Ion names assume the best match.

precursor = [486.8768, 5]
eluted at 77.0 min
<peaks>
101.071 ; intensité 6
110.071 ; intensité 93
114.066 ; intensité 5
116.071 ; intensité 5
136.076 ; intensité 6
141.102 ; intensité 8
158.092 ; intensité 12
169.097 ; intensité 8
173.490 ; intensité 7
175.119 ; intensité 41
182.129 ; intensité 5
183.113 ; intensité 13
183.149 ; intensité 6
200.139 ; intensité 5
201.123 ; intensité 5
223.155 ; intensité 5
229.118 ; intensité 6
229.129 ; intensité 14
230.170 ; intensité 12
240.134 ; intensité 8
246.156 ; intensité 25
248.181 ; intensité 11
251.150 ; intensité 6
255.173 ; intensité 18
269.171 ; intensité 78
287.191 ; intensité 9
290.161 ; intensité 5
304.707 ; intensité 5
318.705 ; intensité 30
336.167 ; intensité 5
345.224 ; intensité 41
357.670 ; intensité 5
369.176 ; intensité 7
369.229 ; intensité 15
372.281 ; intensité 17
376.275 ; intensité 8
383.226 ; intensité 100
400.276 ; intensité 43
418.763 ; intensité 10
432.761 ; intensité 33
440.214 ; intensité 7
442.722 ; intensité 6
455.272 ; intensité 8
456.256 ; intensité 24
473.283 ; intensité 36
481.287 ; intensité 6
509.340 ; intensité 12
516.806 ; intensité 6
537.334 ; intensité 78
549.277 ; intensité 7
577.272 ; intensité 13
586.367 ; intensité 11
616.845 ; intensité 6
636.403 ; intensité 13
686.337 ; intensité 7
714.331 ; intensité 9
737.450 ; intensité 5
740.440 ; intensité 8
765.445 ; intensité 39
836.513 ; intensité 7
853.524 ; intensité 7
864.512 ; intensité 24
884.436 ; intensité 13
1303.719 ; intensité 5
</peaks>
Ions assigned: 101.071 immonium Q; 110.071 immonium H; 141.102 internal-PA-CO; 158.092 y1-NH3; 169.097 internal-PA; 175.119 y1; 201.123 internal-VE-CO; 223.155 internal-IH-CO; 229.118 internal-VE; 229.129 y2-NH3; 230.170 intact tag; 240.134 internal-PAA; 246.156 y2; 251.150 internal-IH; 269.171 b3++; 287.191 b1; 318.705 b4++; 345.224 y3; 369.176 internal-PAAE; 372.281 a2; 383.226 b5++; 400.276 b2; 432.761 b6++; 440.214 internal-PAAEA; 455.272 y4-H2O; 456.256 y4-NH3; 473.283 y4; 481.287 b7++; 509.340 a3; 516.806 b8++; 537.334 b3; 577.272 internal-PAAEAH; 586.367 y5; 616.845 b10++; 636.403 b4; 737.450 a5; 740.440 y7; 765.445 b5; 853.524 y8; 864.512 b6; 1303.719 b11
Possible peptides:
  (tmt)-GIHVEVPAAEAHHLGPLQVAR, 99%
Modified residues: a TMT 6/10/11-plex tag on the N-terminus; Monoisotopic mass: 2429.3495 Da; Bonds covered: 17 of 20; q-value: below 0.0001; Order not shown by the fragments: A9-E10, G15-P16

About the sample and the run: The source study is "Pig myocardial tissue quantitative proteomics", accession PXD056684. The sample derives from Sus scrofa domesticus. Sample details: strain: Large White; material: myocardial tissue. Enzyme used for proteolysis: trypsin. Run on Orbitrap Fusion, fragmented with HCD.